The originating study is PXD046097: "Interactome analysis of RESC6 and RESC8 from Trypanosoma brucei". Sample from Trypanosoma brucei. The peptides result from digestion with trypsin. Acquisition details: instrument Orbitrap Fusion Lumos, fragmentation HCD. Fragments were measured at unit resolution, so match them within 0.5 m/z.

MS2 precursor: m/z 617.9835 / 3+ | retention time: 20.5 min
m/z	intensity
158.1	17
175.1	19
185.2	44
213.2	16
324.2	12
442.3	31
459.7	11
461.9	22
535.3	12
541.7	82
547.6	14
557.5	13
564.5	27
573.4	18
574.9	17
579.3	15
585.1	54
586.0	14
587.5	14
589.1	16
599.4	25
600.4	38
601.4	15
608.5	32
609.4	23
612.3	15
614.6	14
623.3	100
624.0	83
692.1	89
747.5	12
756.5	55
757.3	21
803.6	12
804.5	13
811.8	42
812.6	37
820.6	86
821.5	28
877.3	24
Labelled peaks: {"y1": 175.1, "y4": 587.5, "y7(2+)": 459.7, "y9(2+)": 574.9, "y10(2+)": 623.3, "y11(2+)": 692.1, "y11(3+)": 461.9, "y12(2+)": 756.5, "y13(2+)": 820.6, "y13(3+)": 547.6, "y14(2+)": 877.3, "y14(3+)": 585.1, "b2": 213.2, "y1-NH3": 158.1, "y12-H2O(2+)": 747.5, "b3-NH3": 324.2, "a2": 185.2, "y3-NH3 or a4": 442.3, "parent-H2O(3+)": 612.3}
Candidate: VLQEHPTETTEQQRR
Probability: 0.99
Other candidates: none close
Theoretical neutral mass: 1850.9235 Da; Error: +2.8 ppm; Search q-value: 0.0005; Protein match: Kinteoplast poly(A) polymerase complex 1 subunit (Tb11.01.7510, Q381K1); Protein positions: 111-125; Species: Trypanosoma brucei; Precursor neutral mass: 1850.929 Da; Residues the ladder does not order: T7-E8, T9-E11, Q12-R14